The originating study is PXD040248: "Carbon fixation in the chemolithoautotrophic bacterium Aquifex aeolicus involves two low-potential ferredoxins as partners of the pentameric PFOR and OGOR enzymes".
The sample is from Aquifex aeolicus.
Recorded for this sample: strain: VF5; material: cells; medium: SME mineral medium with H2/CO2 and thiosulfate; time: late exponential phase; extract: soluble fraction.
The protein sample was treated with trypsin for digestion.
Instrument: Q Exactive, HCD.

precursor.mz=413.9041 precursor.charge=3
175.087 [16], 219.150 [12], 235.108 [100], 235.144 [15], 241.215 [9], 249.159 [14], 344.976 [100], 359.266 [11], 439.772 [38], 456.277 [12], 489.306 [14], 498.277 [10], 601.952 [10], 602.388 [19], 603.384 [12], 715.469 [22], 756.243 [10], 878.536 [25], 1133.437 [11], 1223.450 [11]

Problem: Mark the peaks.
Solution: a2 at 235.108, y7(2+) at 439.772, y7 at 878.536, y6 at 715.469, y5 at 602.388, y8(2+) at 489.306, y4-H2O at 456.277, y3 at 359.266

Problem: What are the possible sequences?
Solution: DFVYIKDVIK (99%)

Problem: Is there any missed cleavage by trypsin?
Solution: 1; cleavage was missed after K6.

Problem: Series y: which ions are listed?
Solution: y3, y5, y6, y7 and y8.

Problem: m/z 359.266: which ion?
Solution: The signal at m/z 359.266 is annotated y3: the last 3 residues (VIK), charge 1+.

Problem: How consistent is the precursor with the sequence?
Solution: The computed m/z is 413.9043; the error is therefore -0.5 ppm.